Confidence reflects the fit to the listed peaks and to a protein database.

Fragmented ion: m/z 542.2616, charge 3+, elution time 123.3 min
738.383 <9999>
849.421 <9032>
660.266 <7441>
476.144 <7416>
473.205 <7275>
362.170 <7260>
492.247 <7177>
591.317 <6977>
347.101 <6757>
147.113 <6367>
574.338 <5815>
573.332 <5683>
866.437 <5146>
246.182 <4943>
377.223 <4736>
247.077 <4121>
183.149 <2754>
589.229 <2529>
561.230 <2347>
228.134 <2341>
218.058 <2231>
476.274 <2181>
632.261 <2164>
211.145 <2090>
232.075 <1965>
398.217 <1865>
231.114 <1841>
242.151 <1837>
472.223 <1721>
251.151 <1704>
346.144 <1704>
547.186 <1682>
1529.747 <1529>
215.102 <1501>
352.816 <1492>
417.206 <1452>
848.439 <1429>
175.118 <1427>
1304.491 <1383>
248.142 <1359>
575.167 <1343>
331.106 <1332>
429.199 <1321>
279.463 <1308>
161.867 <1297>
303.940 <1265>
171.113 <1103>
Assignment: C[Carbamidomethyl]GEEIAVQFVDMVK
Estimated probability: 0.99
PTMs: carbamidomethylation on C1; Formula: C70H113N17O23S2; Precursor mass error: -0.4 ppm; Explained intensity: 66%; Precursor neutral mass: 1623.763 Da; Order not shown by the fragments: C1-G2
Fragment matches:
y1 147.11
internal-AV 171.11
internal-VD 215.10
b2 218.06
internal-VQ 228.13
internal-MV 231.11
y2 246.18
internal-DM 247.08
internal-VDM 346.14
b3 347.10
internal-FVD 362.17
y3 377.22
internal-GEEI 429.20
b4 476.14
y4 492.25
a5 561.23
b5 589.23
y5 591.32
b6 660.27
y6 738.38
y7-H2O 848.44
y7-NH3 849.42
y7 866.44

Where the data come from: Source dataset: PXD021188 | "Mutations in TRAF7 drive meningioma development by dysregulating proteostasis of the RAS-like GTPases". Sample from Homo sapiens. Experimental condition: material: primary meningeal cells; extract: tryptic digest, total proteome. Proteins were subjected to digestion with trypsin. The data come from Q Exactive HF.